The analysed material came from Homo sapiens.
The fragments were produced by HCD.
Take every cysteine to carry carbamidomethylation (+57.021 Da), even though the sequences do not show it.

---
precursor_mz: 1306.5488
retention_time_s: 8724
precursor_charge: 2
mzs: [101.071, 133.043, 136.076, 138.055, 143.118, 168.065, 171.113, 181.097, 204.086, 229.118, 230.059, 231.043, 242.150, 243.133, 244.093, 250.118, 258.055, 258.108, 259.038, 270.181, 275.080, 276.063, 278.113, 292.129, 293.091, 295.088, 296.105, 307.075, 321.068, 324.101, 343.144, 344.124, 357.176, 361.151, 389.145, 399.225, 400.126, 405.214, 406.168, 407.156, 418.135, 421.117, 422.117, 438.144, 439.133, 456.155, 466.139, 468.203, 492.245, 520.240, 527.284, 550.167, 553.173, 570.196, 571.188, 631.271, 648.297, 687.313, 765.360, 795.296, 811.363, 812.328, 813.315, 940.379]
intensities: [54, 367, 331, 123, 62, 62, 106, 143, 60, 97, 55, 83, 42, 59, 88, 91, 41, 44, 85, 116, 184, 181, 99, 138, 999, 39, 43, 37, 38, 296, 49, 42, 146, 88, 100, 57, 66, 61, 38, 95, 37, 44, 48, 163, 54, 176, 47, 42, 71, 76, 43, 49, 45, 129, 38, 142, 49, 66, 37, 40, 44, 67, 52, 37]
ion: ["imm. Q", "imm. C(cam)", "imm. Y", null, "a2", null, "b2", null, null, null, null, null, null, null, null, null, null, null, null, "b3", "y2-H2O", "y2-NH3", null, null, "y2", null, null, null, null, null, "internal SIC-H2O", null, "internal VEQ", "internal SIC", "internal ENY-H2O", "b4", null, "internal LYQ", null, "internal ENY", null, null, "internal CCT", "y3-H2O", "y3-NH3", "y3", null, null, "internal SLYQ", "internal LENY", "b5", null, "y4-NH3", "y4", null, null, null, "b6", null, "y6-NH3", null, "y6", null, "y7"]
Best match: GIVEQCCTSICSLYQLENYCN via the M+1 peak
Confidence in the match: 90%
Modifications: only the fixed ones
Molecular formula: C107H167N29O39S4
Monoisotopic mass: 2610.0859 Da
Cleavages seen: 10 of 20
Precursor neutral mass: 2611.083 Da (M+1 peak)